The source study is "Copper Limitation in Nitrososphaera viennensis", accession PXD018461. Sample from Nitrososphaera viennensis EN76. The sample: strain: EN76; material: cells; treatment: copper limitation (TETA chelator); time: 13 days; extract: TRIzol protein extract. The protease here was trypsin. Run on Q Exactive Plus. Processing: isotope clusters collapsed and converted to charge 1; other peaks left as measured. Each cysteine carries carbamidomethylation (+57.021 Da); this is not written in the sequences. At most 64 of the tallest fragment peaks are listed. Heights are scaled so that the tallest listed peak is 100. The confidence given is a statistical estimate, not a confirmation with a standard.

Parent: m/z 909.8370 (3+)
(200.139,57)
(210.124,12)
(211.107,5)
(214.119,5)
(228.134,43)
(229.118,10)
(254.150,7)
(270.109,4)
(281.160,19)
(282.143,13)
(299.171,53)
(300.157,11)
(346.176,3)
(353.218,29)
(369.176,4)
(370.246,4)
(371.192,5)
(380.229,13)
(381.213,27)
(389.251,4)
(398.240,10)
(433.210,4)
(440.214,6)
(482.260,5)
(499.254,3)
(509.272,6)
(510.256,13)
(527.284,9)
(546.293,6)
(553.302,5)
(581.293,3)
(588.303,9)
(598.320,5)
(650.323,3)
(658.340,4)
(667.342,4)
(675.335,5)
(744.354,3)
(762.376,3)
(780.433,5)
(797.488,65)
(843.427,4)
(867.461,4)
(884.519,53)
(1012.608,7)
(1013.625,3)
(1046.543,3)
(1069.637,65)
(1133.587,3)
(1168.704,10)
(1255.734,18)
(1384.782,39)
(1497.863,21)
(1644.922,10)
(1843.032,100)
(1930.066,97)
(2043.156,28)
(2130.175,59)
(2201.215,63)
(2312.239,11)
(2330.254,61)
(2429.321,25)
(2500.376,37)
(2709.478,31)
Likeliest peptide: QVAVEASISPTFIESVGKSPPTLTIR
Assignment confidence: high, 99%
Modified residues: none | Elemental formula: C122H203N31O39 | Share of listed intensity explained: 89% | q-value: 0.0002 | Protein: Uncharacterized protein (NVIE_014240, A0A060HGA7) | Protein's organism: Nitrososphaera viennensis | Neutral mass: 2726.489 Da
Peak labels: 200.139 is a2; 210.124 is b2-H2O; 211.107 is b2-NH3; 228.134 is b2; 229.118 is internal VE; 281.160 is b3-H2O; 282.143 is b3-NH3; 299.171 is b3; 300.157 is internal AVE; 346.176 is internal PTF; 370.246 is a4; 371.192 is internal AVEA; 380.229 is b4-H2O; 381.213 is b4-NH3; 389.251 is y3; 398.240 is b4; 433.210 is internal SPTF; 509.272 is b5-H2O; 510.256 is b5-NH3; 527.284 is b5; 581.293 is b6-NH3; 588.303 is internal PTFIE; 598.320 is b6; 667.342 is b7-H2O; 675.335 is internal PTFIES; 797.488 is y7; 867.461 is b9-H2O; 884.519 is y8; 1012.608 is y9; 1069.637 is y10; 1168.704 is y11; 1255.734 is y12; 1384.782 is y13; 1497.863 is y14; 1644.922 is y15; 1843.032 is y17; 1930.066 is y18; 2043.156 is y19; 2130.175 is y20; 2201.215 is y21; 2312.239 is y22-H2O; 2330.254 is y22; 2429.321 is y23; 2500.376 is y24